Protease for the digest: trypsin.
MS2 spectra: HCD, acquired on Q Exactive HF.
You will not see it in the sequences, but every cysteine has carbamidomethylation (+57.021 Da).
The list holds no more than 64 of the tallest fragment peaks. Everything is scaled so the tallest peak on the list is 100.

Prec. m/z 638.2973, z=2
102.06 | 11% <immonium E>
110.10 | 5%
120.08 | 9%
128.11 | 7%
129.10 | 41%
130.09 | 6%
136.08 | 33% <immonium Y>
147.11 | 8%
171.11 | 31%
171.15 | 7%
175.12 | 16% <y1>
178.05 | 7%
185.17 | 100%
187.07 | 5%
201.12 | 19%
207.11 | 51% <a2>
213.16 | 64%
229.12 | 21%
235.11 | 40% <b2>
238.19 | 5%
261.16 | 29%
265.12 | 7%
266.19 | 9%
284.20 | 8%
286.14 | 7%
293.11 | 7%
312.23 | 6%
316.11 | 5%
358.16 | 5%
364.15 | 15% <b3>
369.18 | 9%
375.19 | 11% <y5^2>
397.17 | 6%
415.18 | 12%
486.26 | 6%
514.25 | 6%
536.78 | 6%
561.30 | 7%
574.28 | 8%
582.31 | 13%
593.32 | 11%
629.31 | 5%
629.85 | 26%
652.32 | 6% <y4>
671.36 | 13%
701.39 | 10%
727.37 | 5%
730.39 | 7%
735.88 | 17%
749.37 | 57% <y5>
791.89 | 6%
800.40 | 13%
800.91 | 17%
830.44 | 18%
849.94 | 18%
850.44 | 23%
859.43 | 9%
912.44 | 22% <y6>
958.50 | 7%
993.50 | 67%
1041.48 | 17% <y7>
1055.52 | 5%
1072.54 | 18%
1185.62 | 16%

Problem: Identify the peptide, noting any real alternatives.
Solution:
1. AYEYPYWQR (0.99)

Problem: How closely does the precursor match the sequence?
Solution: A theoretical m/z of 638.2933 puts the error at +6.3 ppm.

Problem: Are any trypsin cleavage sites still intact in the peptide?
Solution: No missed cleavages.